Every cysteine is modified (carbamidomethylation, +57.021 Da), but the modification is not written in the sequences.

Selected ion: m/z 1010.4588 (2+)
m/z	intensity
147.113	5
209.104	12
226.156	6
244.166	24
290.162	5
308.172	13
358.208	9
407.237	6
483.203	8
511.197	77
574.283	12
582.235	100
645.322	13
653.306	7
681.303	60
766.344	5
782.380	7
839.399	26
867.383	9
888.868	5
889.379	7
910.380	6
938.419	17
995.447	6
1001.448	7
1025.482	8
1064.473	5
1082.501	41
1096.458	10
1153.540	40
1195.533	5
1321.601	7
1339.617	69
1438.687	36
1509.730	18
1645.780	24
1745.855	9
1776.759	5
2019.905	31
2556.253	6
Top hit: (fo)-MDVHAVWAGWGHASENPK [good]
Explained intensity: 89%
Cleavages seen: 14 of 17
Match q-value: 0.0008
Protein's organism: Sordaria macrospora
Residues whose order the peaks leave open: M1-D2, V3-H4, S14-E15
Peak labels:
147.113  y1
209.104  int(HA)
226.156  y2-H2O
244.166  y2
308.172  int(VHA)
358.208  y3
483.203  a4
511.197  b4
574.283  y5
582.235  b5
645.322  y6
653.306  a6
681.303  b6
782.380  y7
839.399  y8
867.383  b7
938.419  b8
995.447  b9
1001.448  precursor-H2O++
1025.482  y9
1082.501  y10
1153.540  y11
1321.601  y12-H2O
1339.617  y12
1438.687  y13
1509.730  y14
1745.855  y16
1776.759  b16
2019.905  precursor

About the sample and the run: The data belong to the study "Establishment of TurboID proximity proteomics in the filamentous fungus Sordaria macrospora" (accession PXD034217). Taxon: Sordaria macrospora. Proteins were digested with trypsin. The instrument used was Q Exactive HF. Charge deconvolution was applied to those fragments whose charge was readable.